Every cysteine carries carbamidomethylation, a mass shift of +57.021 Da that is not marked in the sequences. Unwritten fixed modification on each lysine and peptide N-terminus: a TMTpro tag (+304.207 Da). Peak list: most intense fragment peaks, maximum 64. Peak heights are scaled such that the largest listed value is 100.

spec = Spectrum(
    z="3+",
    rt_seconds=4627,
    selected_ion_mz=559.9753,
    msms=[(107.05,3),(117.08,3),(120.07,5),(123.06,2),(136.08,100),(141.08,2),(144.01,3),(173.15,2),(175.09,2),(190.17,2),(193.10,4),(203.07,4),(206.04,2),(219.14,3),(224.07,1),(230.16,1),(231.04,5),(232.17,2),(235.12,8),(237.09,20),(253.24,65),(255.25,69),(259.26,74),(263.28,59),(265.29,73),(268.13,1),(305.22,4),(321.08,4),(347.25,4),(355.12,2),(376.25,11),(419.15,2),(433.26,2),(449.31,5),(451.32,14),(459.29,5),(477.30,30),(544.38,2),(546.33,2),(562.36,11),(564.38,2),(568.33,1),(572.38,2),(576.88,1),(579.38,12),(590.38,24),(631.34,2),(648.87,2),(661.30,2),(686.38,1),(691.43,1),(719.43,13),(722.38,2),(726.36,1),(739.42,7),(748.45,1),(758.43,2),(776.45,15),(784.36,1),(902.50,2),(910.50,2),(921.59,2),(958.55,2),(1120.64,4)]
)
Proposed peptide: ATIEGYCQK (very high)
Mods: only the fixed ones
Precursor error: -0.7 ppm
Share of listed intensity explained: 36%
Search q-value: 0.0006
Protein's organism: Cricetulus griseus
Measured neutral mass: 1676.904 Da
Annotation:
Y immonium 136.08
whole tag 305.22
b1 376.25
a2 449.31
y1 451.32
b2-18 459.29
b2 477.30
y2-17 562.36
b3-18 572.38
y2 579.38
b3 590.38
a4 691.43
b4 719.43
y3-17 722.38
y3 739.42
b5-18 758.43
b5 776.45

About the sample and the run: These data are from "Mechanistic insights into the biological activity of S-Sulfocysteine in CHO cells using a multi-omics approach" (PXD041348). organism=Cricetulus griseus. Proteolytic enzyme: trypsin. Instrument | timsTOF Pro.